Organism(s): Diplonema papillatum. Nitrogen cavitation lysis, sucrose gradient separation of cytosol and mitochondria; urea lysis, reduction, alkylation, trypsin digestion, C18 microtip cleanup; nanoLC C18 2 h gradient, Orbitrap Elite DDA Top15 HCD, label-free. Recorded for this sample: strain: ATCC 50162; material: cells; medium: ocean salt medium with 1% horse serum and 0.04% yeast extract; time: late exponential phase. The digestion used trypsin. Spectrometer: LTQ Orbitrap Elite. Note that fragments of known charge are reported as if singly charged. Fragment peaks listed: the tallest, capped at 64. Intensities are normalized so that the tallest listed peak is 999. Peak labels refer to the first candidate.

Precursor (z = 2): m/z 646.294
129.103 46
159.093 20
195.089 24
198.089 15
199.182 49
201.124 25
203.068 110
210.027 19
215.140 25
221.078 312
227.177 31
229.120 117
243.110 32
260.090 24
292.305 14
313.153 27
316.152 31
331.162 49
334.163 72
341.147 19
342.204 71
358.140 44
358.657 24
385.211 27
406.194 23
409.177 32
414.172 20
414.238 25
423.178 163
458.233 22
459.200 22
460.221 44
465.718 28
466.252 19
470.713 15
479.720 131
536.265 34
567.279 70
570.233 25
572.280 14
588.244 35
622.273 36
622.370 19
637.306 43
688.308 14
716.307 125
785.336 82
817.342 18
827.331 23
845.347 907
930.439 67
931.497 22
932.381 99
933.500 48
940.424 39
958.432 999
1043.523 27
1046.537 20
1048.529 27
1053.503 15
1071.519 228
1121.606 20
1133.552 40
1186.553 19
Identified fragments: 221.078 = y2 +DS, 334.163 = y3 +I, 195.089 = b2 +GH, 459.200 = b4 +YT, 588.244 = b5 +E, 716.307 = b7 +GA, 358.657 = b7(2+), 845.347 = b8 +E, 423.178 = b8(2+), 958.432 = b9 +L, 479.720 = b9(2+), 1071.519 = b10 +I, 536.265 = b10(2+), 1186.553 = b11 +D, 203.068 = y2-18, 316.152 = y3-18, 570.233 = b5-18, 827.331 = b8-18, 414.172 = b8-18(2+), 940.424 = b9-18, 470.713 = b9-18(2+), 1053.503 = b10-18, 688.308 = a7, 930.439 = a9, 1043.523 = a10, 199.182 = internal LI-28, 201.124 = internal ID-28, 227.177 = internal LI, 229.120 = internal ID, 342.204 = internal LID
Candidate: GHYTEGAELIDS (0.99)
Modifications: none | Elemental formula: C55H82N14O22 | Theoretical neutral mass: 1290.5728 Da | Matched intensity: 77% | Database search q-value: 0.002 | Observed mass: 1290.573 Da | Peptide ends: one end was not made by the enzyme | Residues whose order the peaks leave open: G1-H2, Y3-T4, G6-A7